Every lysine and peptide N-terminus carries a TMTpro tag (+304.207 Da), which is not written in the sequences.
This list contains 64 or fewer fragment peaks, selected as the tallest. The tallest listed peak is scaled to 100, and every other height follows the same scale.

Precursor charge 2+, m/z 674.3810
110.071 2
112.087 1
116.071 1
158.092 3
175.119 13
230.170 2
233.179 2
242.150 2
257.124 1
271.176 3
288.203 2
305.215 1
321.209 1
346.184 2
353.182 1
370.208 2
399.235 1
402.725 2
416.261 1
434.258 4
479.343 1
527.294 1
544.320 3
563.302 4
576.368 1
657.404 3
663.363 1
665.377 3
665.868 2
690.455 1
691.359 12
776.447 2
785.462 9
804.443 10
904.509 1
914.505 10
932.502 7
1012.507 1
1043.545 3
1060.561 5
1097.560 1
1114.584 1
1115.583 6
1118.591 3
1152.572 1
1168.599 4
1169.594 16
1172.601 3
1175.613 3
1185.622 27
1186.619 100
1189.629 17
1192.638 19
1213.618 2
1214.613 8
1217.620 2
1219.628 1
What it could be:
1. EEQLQQIR - high, 99%
PTMs: only the fixed ones
Molecular formula: C51[13C]7H99N15[15N]2O19
Theoretical neutral mass: 1346.7479 Da
Precursor error: -0.3 ppm
Share of listed intensity explained: 30%
Bonds covered: 7 of 7
Observed mass: 1346.747 Da
Explained peaks:
110.071 2 unassigned
112.087 1 imm(R-NH3)
116.071 1 unassigned
158.092 3 y1-NH3
175.119 13 y1
230.170 2 unassigned
233.179 2 unassigned
242.150 2 unassigned
257.124 1 unassigned
271.176 3 y2-NH3
288.203 2 y2
305.215 1 cleaved tag
321.209 1 unassigned
346.184 2 unassigned
353.182 1 unassigned
370.208 2 int(QLQ)
399.235 1 y3-NH3
402.725 2 unassigned
416.261 1 y3
434.258 4 b1
479.343 1 unassigned
527.294 1 y4-NH3
544.320 3 y4
563.302 4 b2
576.368 1 unassigned
657.404 3 y5
663.363 1 a3
665.377 3 precursor-H2O^2
665.868 2 precursor-NH3^2
690.455 1 unassigned
691.359 12 b3
776.447 2 a4
785.462 9 y6
804.443 10 b4
904.509 1 a5
914.505 10 y7
932.502 7 b5
1012.507 1 unassigned
1043.545 3 unassigned
1060.561 5 b6
1097.560 1 unassigned
1114.584 1 unassigned
1115.583 6 unassigned
1118.591 3 unassigned
1152.572 1 unassigned
1168.599 4 unassigned
1169.594 16 unassigned
1172.601 3 unassigned
1175.613 3 unassigned
1185.622 27 unassigned
1186.619 100 unassigned
1189.629 17 unassigned
1192.638 19 unassigned
1213.618 2 unassigned
1214.613 8 unassigned
1217.620 2 unassigned
1219.628 1 unassigned

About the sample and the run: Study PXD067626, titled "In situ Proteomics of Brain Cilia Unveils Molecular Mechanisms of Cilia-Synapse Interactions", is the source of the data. Species: Mus musculus. The sample: extract: streptavidin-enriched biotinylated proteins; fraction: fraction 2. Digested with trypsin. Fragmentation method: HCD.